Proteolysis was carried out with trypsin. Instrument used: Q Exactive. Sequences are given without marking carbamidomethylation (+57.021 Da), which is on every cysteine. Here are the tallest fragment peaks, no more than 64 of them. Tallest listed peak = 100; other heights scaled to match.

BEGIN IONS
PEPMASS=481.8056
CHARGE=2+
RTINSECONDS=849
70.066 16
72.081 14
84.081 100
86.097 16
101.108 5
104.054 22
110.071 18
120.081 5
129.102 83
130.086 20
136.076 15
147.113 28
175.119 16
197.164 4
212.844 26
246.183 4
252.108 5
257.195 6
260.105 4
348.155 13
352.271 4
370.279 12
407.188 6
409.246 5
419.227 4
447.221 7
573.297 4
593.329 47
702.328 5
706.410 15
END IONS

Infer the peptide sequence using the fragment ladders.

The precursor m/z of 481.8056 at charge 2+ translates to a neutral mass of 961.597 Da.

Stepping through the y ions from the C-terminus, beginning from water plus a proton (19.018):
y1 147.113: +128.095 = K
y2 246.183: +99.070 = V
y3 409.246: +163.063 = Y
y5 593.329: +184.083 = a gap consistent with P + S
y6 706.410: +113.081 = L/I
Gap between the last y ion and the whole peptide (MH+): 256.19 = possibly K + K

From the N-terminus, the b series, with one proton (1.007) as its origin:
b2 257.195: +256.188 = possibly K + K
b3 370.279: +113.084 = L/I

Sequence with mass gaps: [256.188 Da]L[184.083 Da]YVK. L stands for leucine or isoleucine, which have the same mass.

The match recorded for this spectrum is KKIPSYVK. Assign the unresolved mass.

256.188 Da is KK, whose residues add up to 256.190.
184.083 Da is PS, whose residues add up to 184.085.
The whole peptide comes to 961.596 Da, against 961.597 measured.

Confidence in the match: 0.99
Fragment annotation: 147.11 is y1+ +K | 246.18 is y2+ +V | 409.25 is y3+ +Y | 593.33 is y5+ +PS | 706.41 is y6+ +I | 257.20 is b2+ +KK | 370.28 is b3+ +I | 129.10 is y1-H2O+ | 130.09 is y1-NH3+ | 352.27 is b3-H2O+ | 101.11 is a1+ | 348.16 is internal PSY | 447.22 is internal PSYV | 70.07 is Imm-P | 72.08 is Imm-V | 84.08 is Imm-K-NH3 | 86.10 is Imm-L/I | 136.08 is Imm-Y